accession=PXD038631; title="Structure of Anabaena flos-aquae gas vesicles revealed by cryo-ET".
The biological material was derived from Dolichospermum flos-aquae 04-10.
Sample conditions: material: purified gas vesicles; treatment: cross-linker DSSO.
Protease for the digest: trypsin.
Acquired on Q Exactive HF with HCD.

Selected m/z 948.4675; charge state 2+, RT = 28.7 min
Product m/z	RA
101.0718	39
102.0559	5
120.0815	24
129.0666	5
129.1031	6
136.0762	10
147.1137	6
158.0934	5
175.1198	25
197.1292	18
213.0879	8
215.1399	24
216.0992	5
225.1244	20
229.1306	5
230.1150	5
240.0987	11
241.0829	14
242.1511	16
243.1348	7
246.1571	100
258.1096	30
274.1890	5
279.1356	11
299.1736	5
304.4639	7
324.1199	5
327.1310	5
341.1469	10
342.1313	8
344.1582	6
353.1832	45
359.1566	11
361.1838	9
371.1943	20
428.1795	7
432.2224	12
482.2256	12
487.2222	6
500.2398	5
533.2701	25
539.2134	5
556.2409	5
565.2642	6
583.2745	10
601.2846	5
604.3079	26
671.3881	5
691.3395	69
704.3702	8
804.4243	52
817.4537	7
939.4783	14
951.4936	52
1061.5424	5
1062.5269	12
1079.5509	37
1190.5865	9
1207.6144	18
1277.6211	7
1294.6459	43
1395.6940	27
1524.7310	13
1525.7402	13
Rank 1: ELQETSQQFLSATADAR at M+1, 99%
PTMs: none
Molecular formula: C79H127N23O31
Theoretical neutral mass: 1893.9068 Da
Intensity explained: 83%
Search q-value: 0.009
Protein match: Gas vesicle protein GvpC (gvpC, A0ACC7S114)
Protein's organism: Dolichospermum flos-aquae
Order not fixed by the main ion series: E1-L2
Peaks accounted for: 101.0718 = immonium Q; 102.0559 = a1; 120.0815 = immonium F; 158.0934 = y1-NH3; 175.1198 = y1; 215.1399 = a2; 216.0992 = int. SQ; 225.1244 = b2-H2O; 229.1306 = y2-NH3; 230.1150 = int. QE-CO; 240.0987 = int. QE-H2O; 242.1511 = int. LQ; 243.1348 = b2; 246.1571 = y2; 258.1096 = int. QE; 341.1469 = int. QET-H2O; 344.1582 = y3-NH3; 353.1832 = b3-H2O; 359.1566 = int. QET; 361.1838 = y3; 371.1943 = b3; 432.2224 = y4; 482.2256 = b4-H2O; 500.2398 = b4; 533.2701 = y5; 583.2745 = b5-H2O; 601.2846 = b5; 604.3079 = y6; 691.3395 = y7; 804.4243 = y8; 951.4936 = y9; 1061.5424 = y10-H2O; 1062.5269 = y10-NH3; 1079.5509 = y10; 1190.5865 = y11-NH3; 1207.6144 = y11; 1277.6211 = y12-NH3; 1294.6459 = y12; 1395.6940 = y13; 1524.7310 = y14; 1525.7402 = y14 iso1